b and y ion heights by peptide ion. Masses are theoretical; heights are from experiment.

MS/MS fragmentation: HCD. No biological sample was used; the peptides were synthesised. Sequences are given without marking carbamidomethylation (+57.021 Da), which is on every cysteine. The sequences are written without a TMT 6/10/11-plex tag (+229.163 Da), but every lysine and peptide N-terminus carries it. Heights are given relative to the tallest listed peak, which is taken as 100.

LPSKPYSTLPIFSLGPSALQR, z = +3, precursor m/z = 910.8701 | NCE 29
175.119, 6 y1
343.254, 45 b1
442.802, 14 b4^2
572.860, 8 b6^2
616.376, 12 b7^2
643.367, 6 y12^2
666.900, 49 b8^2
671.383, 14 y6
723.442, 100 b9^2
728.405, 31 y7
771.968, 6 b10^2
828.510, 22 b11^2
841.489, 12 y8
884.597, 4 b4
902.045, 12 b12^2
928.521, 20 y9
945.561, 10 b13^2
1002.103, 4 b14^2
1030.613, 8 b15^2
1075.589, 29 y10
1102.636, 2 y18^2
1188.674, 6 y11
1194.678, 55 y20^2
1278.746, 2 b20^2
1285.726, 88 y12
1332.793, 4 b8
1398.810, 6 y13
1445.877, 10 b9
1499.858, 4 y14
1586.890, 4 y15
1847.006, 10 y17

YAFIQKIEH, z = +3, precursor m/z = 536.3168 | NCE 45
156.077, 100 y1
285.119, 7 y2
393.234, 40 b1
464.271, 86 b2
605.373, 40 b6^2
611.339, 90 b3
661.915, 4 b7^2
724.423, 25 b4
726.437, 3 b8^2
755.461, 4 y4
852.482, 14 b5

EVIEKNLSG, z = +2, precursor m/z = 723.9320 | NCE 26
359.213, 36 b1
458.281, 29 b2
529.337, 19 b5^2
571.365, 21 b3
586.358, 38 b6^2
642.900, 100 b7^2
686.416, 64 b8^2
700.408, 28 b4
747.456, 25 y5
876.499, 17 y6
989.583, 24 y7
1057.666, 3 b5
1088.651, 20 y8

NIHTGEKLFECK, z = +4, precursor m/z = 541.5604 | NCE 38
297.682, 27 b3^2
344.213, 45 b1
348.206, 17 b4^2
376.276, 67 y1
413.580, 51 b7^3
441.238, 23 b6^2
451.275, 21 b8^3
457.297, 100 b2
500.298, 12 b9^3
536.306, 68 y2
543.312, 30 b10^3
594.356, 15 b3
619.867, 11 b7^2
641.883, 29 y6^2
665.349, 38 y3
706.405, 20 y7^2
734.915, 59 y8^2
785.439, 49 y9^2
812.417, 34 y4
925.501, 14 y5

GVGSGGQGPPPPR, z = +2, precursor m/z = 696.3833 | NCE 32
175.119, 12 y1
272.172, 14 y2
287.192, 28 b1
369.224, 12 y3
386.260, 43 b2
443.282, 12 b3
466.277, 6 y4
503.757, 5 y11^2
530.314, 14 b4
563.330, 35 y5
587.335, 6 b5
620.352, 16 y6
644.357, 9 b6
748.410, 6 y7
772.415, 27 b7
805.432, 6 y8
829.437, 100 b8
862.453, 16 y9
926.489, 31 b9
949.485, 13 y10
1006.506, 71 y11
1023.542, 8 b10
1105.575, 22 y12

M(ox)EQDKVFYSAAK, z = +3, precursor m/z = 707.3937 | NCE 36
376.276, 63 y1
377.206, 10 b1
447.313, 56 y2
506.248, 7 b2
518.350, 52 y3
553.799, 16 b5^2
603.334, 19 b6^2
605.382, 100 y4
676.868, 16 b7^2
743.937, 12 y9^2
749.334, 21 b4
758.400, 12 b8^2
768.445, 78 y5
801.916, 6 b9^2
807.966, 26 y10^2
837.434, 5 b10^2
872.488, 40 y11^2
915.514, 84 y6
1014.582, 24 y7
1106.592, 2 b5
1352.728, 1 b7
1371.840, 1 y8
1673.861, 1 b10
1743.968, 14 y11

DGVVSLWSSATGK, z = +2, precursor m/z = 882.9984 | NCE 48
345.197, 57 b1
376.276, 15 y1
402.219, 100 b2
433.297, 23 y2
483.266, 2 y7^2
501.287, 94 b3
534.345, 14 y3
600.355, 44 b4
605.382, 6 y4
687.387, 40 b5
692.414, 7 y5
779.446, 8 y6
800.472, 10 b6
965.525, 3 y7
986.551, 2 b7
1165.641, 1 y9

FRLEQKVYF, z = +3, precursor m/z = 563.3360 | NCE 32
166.086, 79 y1
267.173, 39 b2^2
329.150, 86 y2
388.237, 100 b4^2
393.242, 75 y4^2
630.895, 61 b6^2
656.385, 29 y8^2
680.429, 86 b7^2
761.961, 32 b8^2
785.476, 43 y4
903.525, 21 b5
913.534, 68 y5
1042.577, 21 y6

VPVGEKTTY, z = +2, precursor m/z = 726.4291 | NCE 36
329.239, 60 b1
426.291, 2 b2
525.360, 3 b3
534.845, 3 b6^2
562.313, 5 y8^2
582.381, 1 b4
585.368, 3 b7^2
635.892, 4 b8^2
711.424, 3 b5
741.434, 14 y4
870.477, 4 y5
927.498, 21 y6
1026.567, 7 y7
1123.620, 100 y8

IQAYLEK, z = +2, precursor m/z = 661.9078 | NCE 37
343.254, 100 b1
376.276, 90 y1
471.313, 87 b2
505.318, 51 y2
542.350, 61 b3
618.402, 50 y3
705.413, 52 b4
781.466, 39 y4
818.497, 31 b5
852.503, 37 y5
947.540, 25 b6
980.561, 48 y6

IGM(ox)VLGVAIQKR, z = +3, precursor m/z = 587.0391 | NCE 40
175.119, 100 y1
266.692, 2 y2^2
330.721, 5 y3^2
343.254, 65 b1
387.263, 10 y4^2
400.276, 32 b2
422.782, 25 y5^2
472.316, 36 y6^2
500.827, 26 y7^2
532.377, 5 y2
547.311, 24 b3
557.369, 29 y8^2
606.903, 20 y9^2
646.380, 22 b4
660.435, 20 y3
759.464, 8 b5
773.519, 25 y4
816.485, 22 b6
943.625, 11 y6
986.591, 10 b8
1000.646, 58 y7
1113.731, 30 y8
1212.799, 8 y9